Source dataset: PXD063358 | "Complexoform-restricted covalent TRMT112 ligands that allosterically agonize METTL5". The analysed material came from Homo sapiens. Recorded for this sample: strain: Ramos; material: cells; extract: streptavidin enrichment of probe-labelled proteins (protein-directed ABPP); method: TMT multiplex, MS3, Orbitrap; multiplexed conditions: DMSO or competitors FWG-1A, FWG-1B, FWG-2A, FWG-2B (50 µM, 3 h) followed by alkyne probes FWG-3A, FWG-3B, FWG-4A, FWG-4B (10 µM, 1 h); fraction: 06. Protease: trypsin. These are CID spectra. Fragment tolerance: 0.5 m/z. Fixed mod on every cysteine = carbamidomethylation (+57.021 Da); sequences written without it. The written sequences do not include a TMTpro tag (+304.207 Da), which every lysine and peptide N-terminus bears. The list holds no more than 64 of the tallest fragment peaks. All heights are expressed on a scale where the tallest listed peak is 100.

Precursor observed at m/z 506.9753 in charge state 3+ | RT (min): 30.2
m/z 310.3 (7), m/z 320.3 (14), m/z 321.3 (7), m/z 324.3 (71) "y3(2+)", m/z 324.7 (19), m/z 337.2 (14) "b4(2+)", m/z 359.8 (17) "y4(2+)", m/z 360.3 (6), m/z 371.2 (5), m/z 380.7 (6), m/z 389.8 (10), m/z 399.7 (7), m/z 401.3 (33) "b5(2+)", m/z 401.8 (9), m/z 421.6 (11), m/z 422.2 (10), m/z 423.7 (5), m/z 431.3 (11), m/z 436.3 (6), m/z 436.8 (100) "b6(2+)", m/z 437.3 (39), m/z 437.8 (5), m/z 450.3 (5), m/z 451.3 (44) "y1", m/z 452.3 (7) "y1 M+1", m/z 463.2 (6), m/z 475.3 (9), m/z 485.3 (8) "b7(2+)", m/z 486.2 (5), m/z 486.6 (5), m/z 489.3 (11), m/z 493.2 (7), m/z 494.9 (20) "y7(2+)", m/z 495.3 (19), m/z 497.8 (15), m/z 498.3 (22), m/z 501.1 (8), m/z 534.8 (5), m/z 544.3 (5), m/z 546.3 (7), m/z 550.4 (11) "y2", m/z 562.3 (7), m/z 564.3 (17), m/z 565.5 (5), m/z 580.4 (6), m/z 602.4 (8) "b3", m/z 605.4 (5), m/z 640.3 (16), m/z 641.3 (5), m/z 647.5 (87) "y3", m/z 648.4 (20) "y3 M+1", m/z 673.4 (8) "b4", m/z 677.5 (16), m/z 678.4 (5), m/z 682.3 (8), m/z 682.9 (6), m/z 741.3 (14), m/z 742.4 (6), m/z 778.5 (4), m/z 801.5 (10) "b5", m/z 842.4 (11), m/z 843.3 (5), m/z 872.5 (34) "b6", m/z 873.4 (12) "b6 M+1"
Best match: EPAAQAPVK
Assignment confidence: secure, 99%
Modifications: only the fixed ones
Formula: C56[13C]14H117N13[15N]4O19
Precursor error: -1.4 ppm
Intensity explained: 53%
Observed mass: 1517.904 Da
Order not fixed by the main ion series: E1-P2